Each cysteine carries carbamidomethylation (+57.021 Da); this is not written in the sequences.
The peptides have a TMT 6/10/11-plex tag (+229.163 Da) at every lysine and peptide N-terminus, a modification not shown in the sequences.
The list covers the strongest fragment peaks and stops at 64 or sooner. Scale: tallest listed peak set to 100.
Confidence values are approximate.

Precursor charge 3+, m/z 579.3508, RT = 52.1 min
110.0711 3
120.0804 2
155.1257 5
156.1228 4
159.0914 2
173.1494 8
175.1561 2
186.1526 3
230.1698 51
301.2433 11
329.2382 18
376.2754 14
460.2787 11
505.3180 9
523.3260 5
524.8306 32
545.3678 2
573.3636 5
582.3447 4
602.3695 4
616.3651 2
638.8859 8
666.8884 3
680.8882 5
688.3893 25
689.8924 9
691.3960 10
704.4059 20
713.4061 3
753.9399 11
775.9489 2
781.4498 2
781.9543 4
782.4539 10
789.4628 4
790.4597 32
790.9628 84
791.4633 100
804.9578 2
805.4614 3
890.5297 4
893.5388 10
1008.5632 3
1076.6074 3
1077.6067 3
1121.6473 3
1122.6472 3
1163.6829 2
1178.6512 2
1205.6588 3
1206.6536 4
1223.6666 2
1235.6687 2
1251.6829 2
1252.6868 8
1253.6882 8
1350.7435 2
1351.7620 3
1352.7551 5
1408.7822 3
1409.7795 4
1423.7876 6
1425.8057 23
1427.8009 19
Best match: VMLDKWEK [0.99]
Modifications: only the fixed ones | Intensity explained: 36% | Precursor neutral mass: 1735.031 Da
Marked peaks:
159.0914 → imm W
230.1698 → cleaved tag
301.2433 → a1
329.2382 → b1
376.2754 → y1
460.2787 → b2
505.3180 → y2
523.3260 → b5(2+)
524.8306 → y4(2+)
545.3678 → a3
573.3636 → b3
582.3447 → y5(2+)
616.3651 → b6(2+)
638.8859 → y6(2+)
680.8882 → b7(2+)
688.3893 → b4
691.3960 → y3
704.4059 → y7(2+)
1163.6829 → y5

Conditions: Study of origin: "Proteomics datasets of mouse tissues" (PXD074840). The sample was sourced from Mus musculus. Sample conditions: strain: C57BL/6N; sex: male and female mixed in TMT set. enzyme=trypsin. MS/MS on Orbitrap Exploris 240, fragmentation by HCD.